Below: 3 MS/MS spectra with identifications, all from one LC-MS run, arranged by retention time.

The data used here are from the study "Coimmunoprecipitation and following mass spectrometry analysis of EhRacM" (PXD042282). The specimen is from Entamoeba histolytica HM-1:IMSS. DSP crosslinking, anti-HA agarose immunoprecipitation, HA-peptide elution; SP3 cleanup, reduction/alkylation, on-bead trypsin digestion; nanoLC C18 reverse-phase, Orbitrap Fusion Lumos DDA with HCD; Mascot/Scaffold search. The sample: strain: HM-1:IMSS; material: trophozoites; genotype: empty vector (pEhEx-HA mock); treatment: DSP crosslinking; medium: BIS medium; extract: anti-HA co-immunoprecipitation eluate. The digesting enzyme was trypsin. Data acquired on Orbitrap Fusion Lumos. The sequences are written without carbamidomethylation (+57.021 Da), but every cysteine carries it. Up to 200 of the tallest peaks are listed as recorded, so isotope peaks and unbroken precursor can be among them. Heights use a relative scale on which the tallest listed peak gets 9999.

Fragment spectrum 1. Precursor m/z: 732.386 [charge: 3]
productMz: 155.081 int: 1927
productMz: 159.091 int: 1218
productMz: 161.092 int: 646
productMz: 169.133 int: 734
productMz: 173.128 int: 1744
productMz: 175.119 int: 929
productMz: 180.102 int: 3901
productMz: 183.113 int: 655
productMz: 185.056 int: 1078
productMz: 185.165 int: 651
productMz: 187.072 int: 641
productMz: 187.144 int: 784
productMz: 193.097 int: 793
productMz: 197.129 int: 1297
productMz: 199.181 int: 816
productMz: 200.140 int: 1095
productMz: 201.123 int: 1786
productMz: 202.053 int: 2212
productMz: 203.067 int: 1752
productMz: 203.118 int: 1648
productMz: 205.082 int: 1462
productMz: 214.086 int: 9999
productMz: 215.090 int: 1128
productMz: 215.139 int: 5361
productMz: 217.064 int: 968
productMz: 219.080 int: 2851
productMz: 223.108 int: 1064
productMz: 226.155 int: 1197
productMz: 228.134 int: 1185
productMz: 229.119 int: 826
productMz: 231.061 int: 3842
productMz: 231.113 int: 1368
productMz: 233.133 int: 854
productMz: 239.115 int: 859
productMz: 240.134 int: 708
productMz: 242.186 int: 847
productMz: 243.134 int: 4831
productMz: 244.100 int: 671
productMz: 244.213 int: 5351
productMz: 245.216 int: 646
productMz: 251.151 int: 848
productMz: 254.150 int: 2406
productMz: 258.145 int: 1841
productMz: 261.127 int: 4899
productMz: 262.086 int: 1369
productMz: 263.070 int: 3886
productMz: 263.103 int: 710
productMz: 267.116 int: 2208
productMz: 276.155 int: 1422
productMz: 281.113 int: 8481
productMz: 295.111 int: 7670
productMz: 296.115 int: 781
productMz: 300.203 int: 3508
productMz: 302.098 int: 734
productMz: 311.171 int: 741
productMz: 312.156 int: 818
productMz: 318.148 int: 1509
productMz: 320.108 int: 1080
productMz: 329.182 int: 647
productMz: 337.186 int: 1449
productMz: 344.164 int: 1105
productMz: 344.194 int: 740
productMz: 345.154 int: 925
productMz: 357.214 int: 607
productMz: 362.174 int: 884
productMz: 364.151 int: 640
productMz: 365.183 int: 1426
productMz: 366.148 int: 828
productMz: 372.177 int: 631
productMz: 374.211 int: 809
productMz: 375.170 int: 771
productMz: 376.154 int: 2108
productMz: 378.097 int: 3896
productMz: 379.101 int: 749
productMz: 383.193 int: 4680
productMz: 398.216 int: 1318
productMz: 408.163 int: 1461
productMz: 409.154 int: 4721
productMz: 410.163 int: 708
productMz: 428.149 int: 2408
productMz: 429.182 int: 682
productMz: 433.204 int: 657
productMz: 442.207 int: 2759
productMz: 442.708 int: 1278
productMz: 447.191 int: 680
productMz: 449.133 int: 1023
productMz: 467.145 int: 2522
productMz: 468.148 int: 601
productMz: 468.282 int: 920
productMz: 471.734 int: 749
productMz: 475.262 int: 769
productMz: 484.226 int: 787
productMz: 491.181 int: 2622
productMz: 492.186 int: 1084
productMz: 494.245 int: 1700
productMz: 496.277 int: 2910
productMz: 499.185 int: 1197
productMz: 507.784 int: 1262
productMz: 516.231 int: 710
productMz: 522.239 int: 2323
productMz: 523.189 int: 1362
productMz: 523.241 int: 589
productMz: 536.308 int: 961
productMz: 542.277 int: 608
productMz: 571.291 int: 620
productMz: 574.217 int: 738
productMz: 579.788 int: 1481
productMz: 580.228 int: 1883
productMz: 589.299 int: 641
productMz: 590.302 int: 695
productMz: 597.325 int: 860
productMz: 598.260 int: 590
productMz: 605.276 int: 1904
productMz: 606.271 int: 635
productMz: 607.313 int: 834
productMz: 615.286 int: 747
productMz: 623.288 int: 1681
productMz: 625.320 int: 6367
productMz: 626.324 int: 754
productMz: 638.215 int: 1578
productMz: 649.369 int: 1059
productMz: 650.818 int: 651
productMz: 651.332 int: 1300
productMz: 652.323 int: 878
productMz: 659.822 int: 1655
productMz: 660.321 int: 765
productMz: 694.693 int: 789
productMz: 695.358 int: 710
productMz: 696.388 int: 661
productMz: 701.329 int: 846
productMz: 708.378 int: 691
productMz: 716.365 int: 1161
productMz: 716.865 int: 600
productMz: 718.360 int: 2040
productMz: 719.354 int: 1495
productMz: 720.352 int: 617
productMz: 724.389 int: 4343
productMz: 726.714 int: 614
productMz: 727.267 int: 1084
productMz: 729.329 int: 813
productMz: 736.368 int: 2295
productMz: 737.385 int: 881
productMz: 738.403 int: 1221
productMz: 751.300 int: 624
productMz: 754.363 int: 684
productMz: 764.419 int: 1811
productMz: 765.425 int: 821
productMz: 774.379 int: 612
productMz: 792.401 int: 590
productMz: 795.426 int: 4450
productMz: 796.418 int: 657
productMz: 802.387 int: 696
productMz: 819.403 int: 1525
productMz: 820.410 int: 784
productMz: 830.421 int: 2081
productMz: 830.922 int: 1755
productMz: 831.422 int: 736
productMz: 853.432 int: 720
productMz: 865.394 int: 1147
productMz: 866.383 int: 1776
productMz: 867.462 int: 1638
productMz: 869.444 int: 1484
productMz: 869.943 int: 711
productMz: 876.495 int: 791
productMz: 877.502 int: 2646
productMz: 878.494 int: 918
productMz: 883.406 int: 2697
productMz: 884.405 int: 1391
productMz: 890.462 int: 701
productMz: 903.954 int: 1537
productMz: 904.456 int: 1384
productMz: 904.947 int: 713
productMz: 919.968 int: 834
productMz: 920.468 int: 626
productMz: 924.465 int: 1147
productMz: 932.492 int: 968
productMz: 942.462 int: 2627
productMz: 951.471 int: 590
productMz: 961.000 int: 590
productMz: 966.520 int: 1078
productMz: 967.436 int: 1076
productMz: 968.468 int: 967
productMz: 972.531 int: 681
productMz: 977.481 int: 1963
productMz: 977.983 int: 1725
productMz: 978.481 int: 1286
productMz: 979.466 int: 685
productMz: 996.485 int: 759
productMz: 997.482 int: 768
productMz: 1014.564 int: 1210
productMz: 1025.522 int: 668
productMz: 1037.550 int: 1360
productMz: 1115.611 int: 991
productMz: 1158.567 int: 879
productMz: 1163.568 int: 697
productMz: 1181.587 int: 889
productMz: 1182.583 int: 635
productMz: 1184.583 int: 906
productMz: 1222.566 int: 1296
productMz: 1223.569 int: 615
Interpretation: LKDTHQEDITHLLDFLEK
Posterior probability: 90%
Other contenders: none found
Source protein: Uncharacterized protein (EHI_035430, C4LXX4)
Labelled peaks:
| m/z | ion |
|---|---|
| 877.502 | y7 |
| 830.421 | b14^2+ |
| 977.481 | y16^2+ |
| 258.145 | y2-H2O |
| 764.419 | y6 |
| 830.922 | b14^2+ 13C |
| 977.983 | y16^2+ 13C |
| 659.822 | b11^2+ |
| 903.954 | b15^2+ |
| 869.444 | y14^2+ |
| 276.155 | y2 |
| 904.456 | b15^2+ 13C |
| 651.332 | y5 |
| 978.481 | y16^2+ 13C2 |
| 507.784 | y8^2+ |
| 1014.564 | y8 |
| 716.365 | b12^2+ |
| 1115.611 | y9 |
| 968.468 | y16-H2O^2+ |
| 536.308 | y4 |
| 1181.587 | b10 |
| 242.186 | b2 |
| 919.968 | y15^2+ |
| 765.425 | y6 13C |
| 694.693 | y17^3+ |
| 484.226 | b8^2+ |
| 660.321 | b11^2+ 13C |
| 831.422 | b14^2+ 13C2 |
| 869.943 | y14^2+ 13C |
| 1163.568 | b10-H2O |
| 650.818 | b11-H2O^2+ |
| 1182.583 | b10 13C |
| 920.468 | y15^2+ 13C |
| 726.714 | prec-NH3^3+ |
| 357.214 | b3 |
| 716.865 | b12^2+ 13C |
| 792.401 | y13-NH3^2+ |
Probably co-isolated: IEPGVELEVAM[Oxidation]FD [z=2] - b2 243.134, y2 281.113, y3 428.149, b5 496.277, y4 499.185, b6 625.320, b7 738.403, b9 966.520, b10 1037.550, b11 1184.583, y11 1222.566

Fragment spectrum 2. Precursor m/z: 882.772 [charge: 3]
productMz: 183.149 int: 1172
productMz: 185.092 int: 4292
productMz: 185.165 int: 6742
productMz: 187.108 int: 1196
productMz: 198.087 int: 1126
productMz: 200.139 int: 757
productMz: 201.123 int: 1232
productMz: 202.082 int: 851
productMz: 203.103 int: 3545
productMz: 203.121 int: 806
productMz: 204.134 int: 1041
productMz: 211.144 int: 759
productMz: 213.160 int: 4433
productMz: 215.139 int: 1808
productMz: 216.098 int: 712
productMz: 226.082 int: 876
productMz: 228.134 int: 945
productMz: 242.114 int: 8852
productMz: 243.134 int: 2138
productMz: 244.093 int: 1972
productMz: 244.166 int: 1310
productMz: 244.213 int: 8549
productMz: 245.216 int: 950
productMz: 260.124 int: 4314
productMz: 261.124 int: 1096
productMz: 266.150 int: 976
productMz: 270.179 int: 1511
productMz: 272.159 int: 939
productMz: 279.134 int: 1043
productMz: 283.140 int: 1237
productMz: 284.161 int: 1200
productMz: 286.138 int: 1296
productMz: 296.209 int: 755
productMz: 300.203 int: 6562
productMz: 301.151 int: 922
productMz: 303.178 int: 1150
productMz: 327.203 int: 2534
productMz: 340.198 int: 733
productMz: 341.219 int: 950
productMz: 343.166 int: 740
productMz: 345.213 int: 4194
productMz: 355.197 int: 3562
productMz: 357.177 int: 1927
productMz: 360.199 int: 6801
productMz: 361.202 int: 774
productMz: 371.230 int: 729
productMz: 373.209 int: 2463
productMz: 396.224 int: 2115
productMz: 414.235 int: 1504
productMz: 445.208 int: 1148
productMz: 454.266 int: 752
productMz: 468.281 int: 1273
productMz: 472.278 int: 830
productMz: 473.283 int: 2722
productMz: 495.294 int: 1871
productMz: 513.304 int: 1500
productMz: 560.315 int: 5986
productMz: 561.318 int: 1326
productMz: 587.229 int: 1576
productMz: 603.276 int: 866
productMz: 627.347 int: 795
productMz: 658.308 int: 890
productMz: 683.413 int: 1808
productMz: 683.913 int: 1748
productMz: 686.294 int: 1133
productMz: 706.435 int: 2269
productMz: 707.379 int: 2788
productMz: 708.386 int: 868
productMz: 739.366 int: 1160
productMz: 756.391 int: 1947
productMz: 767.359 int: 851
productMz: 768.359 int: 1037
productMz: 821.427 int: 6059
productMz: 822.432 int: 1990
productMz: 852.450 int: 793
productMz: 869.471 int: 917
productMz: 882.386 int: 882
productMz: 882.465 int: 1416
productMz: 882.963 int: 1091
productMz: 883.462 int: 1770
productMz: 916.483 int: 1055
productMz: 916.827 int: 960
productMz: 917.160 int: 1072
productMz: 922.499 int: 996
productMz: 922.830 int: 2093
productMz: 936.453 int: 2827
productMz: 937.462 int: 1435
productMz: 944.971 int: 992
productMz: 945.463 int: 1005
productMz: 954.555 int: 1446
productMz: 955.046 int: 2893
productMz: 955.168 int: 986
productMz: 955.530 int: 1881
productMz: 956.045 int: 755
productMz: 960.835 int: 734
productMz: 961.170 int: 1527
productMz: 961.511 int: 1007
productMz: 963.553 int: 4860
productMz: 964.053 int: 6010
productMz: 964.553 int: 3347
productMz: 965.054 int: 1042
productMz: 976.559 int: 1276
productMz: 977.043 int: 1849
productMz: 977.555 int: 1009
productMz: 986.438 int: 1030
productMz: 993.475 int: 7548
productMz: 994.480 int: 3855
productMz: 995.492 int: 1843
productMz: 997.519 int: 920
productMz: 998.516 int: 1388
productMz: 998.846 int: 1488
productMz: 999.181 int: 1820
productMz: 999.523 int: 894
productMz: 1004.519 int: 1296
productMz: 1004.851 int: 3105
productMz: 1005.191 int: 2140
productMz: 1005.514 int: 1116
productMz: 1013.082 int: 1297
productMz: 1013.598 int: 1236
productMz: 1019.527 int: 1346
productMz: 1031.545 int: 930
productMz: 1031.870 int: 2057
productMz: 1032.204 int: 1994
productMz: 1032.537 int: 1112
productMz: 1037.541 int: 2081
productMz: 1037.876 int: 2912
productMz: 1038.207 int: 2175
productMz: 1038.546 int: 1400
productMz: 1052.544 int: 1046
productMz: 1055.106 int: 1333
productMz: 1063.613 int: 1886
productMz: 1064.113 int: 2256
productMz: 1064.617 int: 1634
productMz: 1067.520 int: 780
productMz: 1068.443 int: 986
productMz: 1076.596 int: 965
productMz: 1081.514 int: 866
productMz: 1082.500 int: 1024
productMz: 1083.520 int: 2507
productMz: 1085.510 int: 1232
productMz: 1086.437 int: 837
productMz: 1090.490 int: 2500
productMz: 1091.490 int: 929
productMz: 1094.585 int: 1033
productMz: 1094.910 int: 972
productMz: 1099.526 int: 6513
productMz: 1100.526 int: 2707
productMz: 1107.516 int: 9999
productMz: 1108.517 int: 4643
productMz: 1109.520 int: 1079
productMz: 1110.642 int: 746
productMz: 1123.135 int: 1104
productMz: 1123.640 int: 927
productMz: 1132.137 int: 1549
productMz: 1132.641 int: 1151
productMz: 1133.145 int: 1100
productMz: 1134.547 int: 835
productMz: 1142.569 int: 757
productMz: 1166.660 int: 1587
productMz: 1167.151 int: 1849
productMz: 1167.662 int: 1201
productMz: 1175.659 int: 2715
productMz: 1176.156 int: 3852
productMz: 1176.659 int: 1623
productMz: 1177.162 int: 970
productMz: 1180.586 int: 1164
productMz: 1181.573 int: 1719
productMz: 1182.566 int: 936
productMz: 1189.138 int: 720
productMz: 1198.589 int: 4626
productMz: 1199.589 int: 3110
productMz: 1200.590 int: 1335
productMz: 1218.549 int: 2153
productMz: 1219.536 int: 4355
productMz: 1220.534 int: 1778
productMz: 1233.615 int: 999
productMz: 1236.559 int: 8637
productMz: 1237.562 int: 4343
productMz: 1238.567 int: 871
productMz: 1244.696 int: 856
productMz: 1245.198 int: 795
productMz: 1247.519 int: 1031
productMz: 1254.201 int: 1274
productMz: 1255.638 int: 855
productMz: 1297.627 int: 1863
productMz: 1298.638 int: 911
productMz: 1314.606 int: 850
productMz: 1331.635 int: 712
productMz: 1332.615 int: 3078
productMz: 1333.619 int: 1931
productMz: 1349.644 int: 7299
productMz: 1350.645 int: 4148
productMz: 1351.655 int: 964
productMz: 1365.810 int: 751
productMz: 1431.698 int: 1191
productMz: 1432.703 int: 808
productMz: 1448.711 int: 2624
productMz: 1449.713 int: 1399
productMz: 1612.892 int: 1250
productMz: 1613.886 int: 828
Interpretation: LVNSVNELDDVVLENGDNFSLGQR
Posterior probability: 99%
Other contenders: none found
Labelled peaks:
| m/z | ion |
|---|---|
| 1107.516 | y10 |
| 1236.559 | y11 |
| 993.475 | y9 |
| 1349.644 | y12 |
| 360.199 | y3 |
| 185.165 | a2 |
| 1099.526 | b10 |
| 821.427 | y7 |
| 560.315 | y5 |
| 1108.517 | y10 13C |
| 1198.589 | b11 |
| 213.160 | b2 |
| 1219.536 | y11-NH3 |
| 1237.562 | y11 13C |
| 1350.645 | y12 13C |
| 994.480 | y9 13C |
| 1199.589 | b11 13C |
| 1332.615 | y12-NH3 |
| 936.453 | y8 |
| 707.379 | y6 |
| 473.283 | y4 |
| 1100.526 | b10 13C |
| 1448.711 | y13 |
| 327.203 | b3 |
| 1090.490 | y10-NH3 |
| 1218.549 | y11-H2O |
| 243.134 | int. EL |
| 396.224 | b4-H2O |
| 822.432 | y7 13C |
| 244.093 | int. NE |
| 756.391 | b7 |
| 1333.619 | y12-NH3 13C |
| 357.177 | int. NEL |
| 495.294 | b5-H2O |
| 215.139 | int. EL-CO |
| 1220.534 | y11-NH3 13C |
| 1181.573 | b11-NH3 |
| 414.235 | b4 |
| 513.304 | b5 |
| 937.462 | y8 13C |
| 1449.713 | y13 13C |
| 1200.590 | b11 13C2 |
| 561.318 | y5 13C |
| 283.140 | int. VNS-H2O |
| 201.123 | int. SL |
| 187.108 | int. SV |
| 1431.698 | y13-NH3 |
| 1180.586 | b11-H2O |
| 739.366 | b7-NH3 |
| 303.178 | y2 |
| 1109.520 | y10 13C2 |
| 1082.500 | b10-NH3 |
| 1351.655 | y12 13C2 |
| 1182.566 | b11-NH3 13C |
| 1091.490 | y10-NH3 13C |
| 301.151 | int. VNS |
| 869.471 | b8 |
| 226.082 | int. NE-H2O |
| 1238.567 | y11 13C2 |
| 708.386 | y6 13C |
| 1081.514 | b10-H2O |
| 202.082 | int. NS |
| 1432.703 | y13-NH3 13C |
| 627.347 | b6 |
| 852.450 | b8-NH3 |
| 361.202 | y3 13C |
| 1331.635 | y12-H2O |
| 216.098 | int. NE-CO |

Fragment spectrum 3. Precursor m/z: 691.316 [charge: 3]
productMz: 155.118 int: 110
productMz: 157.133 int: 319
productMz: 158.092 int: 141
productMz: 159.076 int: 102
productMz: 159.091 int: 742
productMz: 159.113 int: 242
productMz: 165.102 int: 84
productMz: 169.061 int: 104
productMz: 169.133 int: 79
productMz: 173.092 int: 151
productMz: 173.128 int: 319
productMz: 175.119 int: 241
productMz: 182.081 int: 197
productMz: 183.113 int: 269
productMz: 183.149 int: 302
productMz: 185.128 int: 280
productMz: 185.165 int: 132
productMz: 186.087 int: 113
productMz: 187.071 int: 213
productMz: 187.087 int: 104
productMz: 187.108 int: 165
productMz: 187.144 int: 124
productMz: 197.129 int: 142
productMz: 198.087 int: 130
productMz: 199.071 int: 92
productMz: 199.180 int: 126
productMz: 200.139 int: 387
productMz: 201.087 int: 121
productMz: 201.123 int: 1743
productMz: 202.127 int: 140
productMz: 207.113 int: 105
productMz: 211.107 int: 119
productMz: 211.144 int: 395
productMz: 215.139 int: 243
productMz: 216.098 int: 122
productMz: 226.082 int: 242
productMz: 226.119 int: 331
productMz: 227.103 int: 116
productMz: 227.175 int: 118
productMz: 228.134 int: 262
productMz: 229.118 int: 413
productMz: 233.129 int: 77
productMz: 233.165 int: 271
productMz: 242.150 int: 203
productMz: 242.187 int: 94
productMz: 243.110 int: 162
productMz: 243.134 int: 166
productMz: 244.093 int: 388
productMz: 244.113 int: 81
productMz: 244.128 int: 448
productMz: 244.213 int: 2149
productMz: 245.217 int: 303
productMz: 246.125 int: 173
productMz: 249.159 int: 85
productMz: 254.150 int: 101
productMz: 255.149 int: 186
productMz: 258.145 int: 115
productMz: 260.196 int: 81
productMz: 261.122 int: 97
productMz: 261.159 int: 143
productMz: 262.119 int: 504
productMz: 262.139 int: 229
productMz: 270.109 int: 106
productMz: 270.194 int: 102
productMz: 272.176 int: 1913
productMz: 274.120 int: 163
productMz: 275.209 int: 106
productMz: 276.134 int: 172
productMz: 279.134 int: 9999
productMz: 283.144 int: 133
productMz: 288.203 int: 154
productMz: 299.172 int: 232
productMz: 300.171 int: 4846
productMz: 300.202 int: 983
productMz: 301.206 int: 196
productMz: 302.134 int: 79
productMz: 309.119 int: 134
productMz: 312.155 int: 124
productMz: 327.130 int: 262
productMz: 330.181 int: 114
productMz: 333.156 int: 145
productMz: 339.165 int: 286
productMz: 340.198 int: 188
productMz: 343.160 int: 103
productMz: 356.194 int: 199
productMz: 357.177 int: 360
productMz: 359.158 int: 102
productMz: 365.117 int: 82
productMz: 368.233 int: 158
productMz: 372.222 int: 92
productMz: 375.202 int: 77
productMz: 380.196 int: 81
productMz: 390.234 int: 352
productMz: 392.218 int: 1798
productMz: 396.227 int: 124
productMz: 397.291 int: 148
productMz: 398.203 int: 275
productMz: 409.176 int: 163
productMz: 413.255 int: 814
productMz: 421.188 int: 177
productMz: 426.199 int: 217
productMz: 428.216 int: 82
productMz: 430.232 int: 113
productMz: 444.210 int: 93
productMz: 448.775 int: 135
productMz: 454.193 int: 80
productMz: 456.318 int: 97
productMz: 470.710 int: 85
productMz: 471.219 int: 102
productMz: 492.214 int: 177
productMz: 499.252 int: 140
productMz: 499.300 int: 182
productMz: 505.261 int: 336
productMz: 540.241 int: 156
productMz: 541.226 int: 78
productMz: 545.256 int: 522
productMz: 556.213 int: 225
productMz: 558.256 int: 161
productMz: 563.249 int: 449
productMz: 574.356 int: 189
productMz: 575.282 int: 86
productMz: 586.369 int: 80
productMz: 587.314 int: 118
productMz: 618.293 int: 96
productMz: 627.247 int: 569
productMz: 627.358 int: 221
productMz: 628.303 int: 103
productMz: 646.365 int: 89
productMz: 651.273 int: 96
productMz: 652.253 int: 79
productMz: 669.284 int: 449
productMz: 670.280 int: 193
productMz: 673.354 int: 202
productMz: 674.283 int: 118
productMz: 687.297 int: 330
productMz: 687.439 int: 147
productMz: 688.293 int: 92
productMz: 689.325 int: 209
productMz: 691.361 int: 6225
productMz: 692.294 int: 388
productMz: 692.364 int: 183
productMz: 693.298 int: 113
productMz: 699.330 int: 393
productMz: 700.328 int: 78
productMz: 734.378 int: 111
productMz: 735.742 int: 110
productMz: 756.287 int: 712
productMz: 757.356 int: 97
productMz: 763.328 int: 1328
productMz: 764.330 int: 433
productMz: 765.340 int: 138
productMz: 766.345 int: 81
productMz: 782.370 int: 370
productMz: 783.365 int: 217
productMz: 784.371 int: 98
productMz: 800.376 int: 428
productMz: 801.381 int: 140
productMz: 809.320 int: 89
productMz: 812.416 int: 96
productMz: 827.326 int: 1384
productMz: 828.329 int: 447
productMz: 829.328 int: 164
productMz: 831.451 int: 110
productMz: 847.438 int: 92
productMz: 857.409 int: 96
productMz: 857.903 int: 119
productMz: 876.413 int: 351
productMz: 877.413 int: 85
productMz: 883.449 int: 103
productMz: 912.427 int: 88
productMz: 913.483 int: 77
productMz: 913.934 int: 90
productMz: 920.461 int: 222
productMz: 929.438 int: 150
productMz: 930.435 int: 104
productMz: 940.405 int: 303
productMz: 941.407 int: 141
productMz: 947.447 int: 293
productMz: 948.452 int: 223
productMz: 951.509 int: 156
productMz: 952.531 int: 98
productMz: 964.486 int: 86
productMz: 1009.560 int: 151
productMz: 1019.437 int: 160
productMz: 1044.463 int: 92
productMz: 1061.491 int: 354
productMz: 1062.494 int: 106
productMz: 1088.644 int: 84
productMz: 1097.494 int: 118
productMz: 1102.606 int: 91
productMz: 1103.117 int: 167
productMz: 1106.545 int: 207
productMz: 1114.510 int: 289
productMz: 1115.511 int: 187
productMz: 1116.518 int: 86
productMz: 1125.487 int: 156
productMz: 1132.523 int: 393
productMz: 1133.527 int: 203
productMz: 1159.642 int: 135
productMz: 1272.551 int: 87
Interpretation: EGTGVNEIFNALAEAM[Oxidation]M[Oxidation]DK
Posterior probability: 98%
Other contenders: none found
Source protein: Rab family GTPase (EHI_153690, A0A8U0WNZ6)
Labelled peaks:
| m/z | ion |
|---|---|
| 827.326 | y7 |
| 763.328 | y7-CH4SO |
| 756.287 | y6 |
| 627.247 | y5 |
| 669.284 | b7-H2O |
| 563.249 | y10^2+ |
| 244.128 | y2-H2O |
| 828.329 | y7 13C |
| 764.330 | y7-CH4SO 13C |
| 800.376 | b8 |
| 1132.523 | b11 |
| 692.294 | y6-CH4SO |
| 782.370 | b8-H2O |
| 1061.491 | b10 |
| 876.413 | y8-CH4SO |
| 687.297 | b7 |
| 940.405 | y8 |
| 947.447 | b9 |
| 1114.510 | b11-H2O |
| 327.130 | b4-H2O |
| 262.139 | y2 |
| 556.213 | y4 |
| 948.452 | b9 13C |
| 426.199 | b5-H2O |
| 187.071 | b2 |
| 1133.527 | b11 13C |
| 1115.511 | b11-H2O 13C |
| 492.214 | y4-CH4SO |
| 829.328 | y7 13C2 |
| 409.176 | y3 |
| 558.256 | b6 |
| 540.241 | b6-H2O |
| 1125.487 | y10 |
| 929.438 | b9-H2O |
| 941.407 | y8 13C |
| 801.381 | b8 13C |
| 765.340 | y7-CH4SO 13C2 |
| 693.298 | y6-CH4SO 13C |
| 1062.494 | b10 13C |
| 270.109 | b3-H2O |
| 169.061 | b2-H2O |
| 930.435 | b9-H2O 13C |
| 159.076 | a2 |
| 444.210 | b5 |
| 1044.463 | b10-NH3 |
| 809.320 | y7-H2O |
| 1272.551 | y11 |
| 1116.518 | b11-H2O 13C2 |
| 470.710 | y8^2+ |
| 877.413 | y8-CH4SO 13C |
| 766.345 | y7-CH4SO 13C3 |
| 541.226 | b6-NH3 |